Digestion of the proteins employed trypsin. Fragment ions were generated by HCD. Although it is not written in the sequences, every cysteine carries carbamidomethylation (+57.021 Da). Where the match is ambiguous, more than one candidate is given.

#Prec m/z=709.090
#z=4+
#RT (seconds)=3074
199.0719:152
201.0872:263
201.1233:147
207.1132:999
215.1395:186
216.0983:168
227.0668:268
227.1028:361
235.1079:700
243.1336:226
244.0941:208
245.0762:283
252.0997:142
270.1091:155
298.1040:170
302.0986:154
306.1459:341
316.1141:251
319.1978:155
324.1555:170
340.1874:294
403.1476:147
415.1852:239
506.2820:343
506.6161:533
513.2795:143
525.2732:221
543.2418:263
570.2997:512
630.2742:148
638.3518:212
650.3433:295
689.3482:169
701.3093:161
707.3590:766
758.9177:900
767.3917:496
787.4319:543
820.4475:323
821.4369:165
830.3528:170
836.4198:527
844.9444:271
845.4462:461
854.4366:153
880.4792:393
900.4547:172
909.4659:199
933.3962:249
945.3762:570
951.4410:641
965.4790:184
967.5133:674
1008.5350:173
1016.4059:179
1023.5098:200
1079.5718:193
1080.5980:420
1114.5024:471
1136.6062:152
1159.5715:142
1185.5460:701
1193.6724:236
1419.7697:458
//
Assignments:
y3 +TAK	319.1978
y5 +GH	513.2795
y6 +G	570.2997
y7 +H	707.3590
y8 +I	820.4475
y9 +F	967.5133
y10 +L	1080.5980
y11 +L	1193.6724
y13 +PE	1419.7697
y14++ +P	758.9177
y14+++	506.2820
y15++ +G	787.4319
y16++ +D	844.9444
y17++ +E	909.4659
b4	415.1852
b5 +Q	543.2418
b6 +S	630.2742
b7 +A	701.3093
b8 +E	830.3528
b9 +D	945.3762
y2-NH3	201.1233
y7-H2O	689.3482
y17-H2O++	900.4547
int. AE	201.0872
int. EL-CO	215.1395
int. QS	216.0983
int. ED-H2O	227.0668
int. PE	227.1028
int. EL	243.1336
int. DQ	244.0941
int. ED	245.0762
int. DGP	270.1091
int. AED-H2O	298.1040
int. GED	302.0986
int. PPE-H2O	306.1459
int. AED	316.1141
int. PPE	324.1555
int. PEL	340.1874
int. SAED	403.1476
y14+++ M+1	506.6161
y16++ M+1	845.4462
Top candidate: IGEDQSAEDAEDGPPELLFIHGGHTAK
Posterior probability: 99%
Mods: none; Theoretical neutral mass: 2832.3202 Da; Explained intensity: 62%; Backbone bonds with an ion: 19 of 26; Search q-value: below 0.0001; Precursor neutral mass: 2832.331 Da